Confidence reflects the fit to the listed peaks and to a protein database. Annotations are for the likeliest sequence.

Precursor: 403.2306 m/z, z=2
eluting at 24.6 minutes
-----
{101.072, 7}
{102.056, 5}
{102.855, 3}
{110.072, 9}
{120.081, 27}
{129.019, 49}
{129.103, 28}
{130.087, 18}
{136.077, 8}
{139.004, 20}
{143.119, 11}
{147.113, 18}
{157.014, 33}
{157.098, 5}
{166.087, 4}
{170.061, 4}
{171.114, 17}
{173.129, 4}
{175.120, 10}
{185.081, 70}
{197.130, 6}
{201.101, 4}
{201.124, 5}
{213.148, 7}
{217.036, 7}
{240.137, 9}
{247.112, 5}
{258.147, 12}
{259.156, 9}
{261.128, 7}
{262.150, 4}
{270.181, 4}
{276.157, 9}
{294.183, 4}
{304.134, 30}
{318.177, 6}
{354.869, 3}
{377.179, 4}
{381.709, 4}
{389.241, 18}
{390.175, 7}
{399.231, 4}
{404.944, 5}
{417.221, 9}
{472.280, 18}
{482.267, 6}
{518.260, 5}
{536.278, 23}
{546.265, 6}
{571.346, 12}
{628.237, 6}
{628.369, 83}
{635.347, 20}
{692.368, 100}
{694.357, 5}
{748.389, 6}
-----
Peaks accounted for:
147.11 y1
276.16 y2
389.24 y3
536.28 y4
635.35 y5
318.18 y5^2
692.37 y6
171.11 b2
270.18 b3
417.22 b4
129.10 y1-18
130.09 y1-17
258.15 y2-18
472.28 y4-64
571.35 y5-64
628.37 y6-64
143.12 a2
304.13 GVM[+15.9949] internal
102.06 immonium E
Peptide: LGVM[+15.9949]LEK 99%
Mods: oxidation on M4
Formula: C35H64N8O11S
Calculated monoisotopic mass: 804.4415 Da
Mass error: +6.3 ppm
Intensity explained: 54%
Bond coverage: 6 of 6
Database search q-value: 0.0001
Protein match: ATP-dependent clpX-like chaperone, mitochondrial (MCX1, P38323)
Position in protein: 495-501
Precursor neutral mass: 804.447 Da
Order taken from the database: none

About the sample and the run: organism=Saccharomyces cerevisiae. The sample: material: mitochondria; genotype: fmp40 deletion; method: Orbitrap Exploris 480, DDA positive mode. Protein digestion was performed with trypsin. The fragmentation method was HCD.